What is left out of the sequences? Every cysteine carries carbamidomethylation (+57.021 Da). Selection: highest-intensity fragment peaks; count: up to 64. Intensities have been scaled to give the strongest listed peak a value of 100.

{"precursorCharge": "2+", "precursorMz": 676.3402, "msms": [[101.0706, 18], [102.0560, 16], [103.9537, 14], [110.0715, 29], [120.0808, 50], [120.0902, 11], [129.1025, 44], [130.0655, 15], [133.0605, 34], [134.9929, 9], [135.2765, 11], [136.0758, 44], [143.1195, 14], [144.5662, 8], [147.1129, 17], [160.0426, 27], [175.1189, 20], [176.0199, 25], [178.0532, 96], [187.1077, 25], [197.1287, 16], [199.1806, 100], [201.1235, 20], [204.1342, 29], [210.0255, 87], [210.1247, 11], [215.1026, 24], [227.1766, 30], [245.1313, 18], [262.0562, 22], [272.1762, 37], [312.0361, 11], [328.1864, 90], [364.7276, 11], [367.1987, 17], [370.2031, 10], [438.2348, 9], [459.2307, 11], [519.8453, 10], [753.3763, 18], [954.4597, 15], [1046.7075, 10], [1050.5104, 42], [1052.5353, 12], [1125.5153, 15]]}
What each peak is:
147.1129 → y1
204.1342 → y2
367.1987 → y3
438.2348 → y4
753.3763 → y7
1125.5153 → y11
227.1766 → b2
129.1025 → y1-H2O
187.1077 → y2-NH3
199.1806 → a2
136.0758 → imm. Y
Ranked matches:
  LLDDAASLDAYGK [0.99]
Modifications: none; Chemical formula: C59H94N14O22; Error: -0.6 ppm; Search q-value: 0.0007; Measured neutral mass: 1350.666 Da

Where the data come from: For digestion, trypsin was used. The data come from Orbitrap Fusion. Charge deconvolution was applied to those fragments whose charge was readable.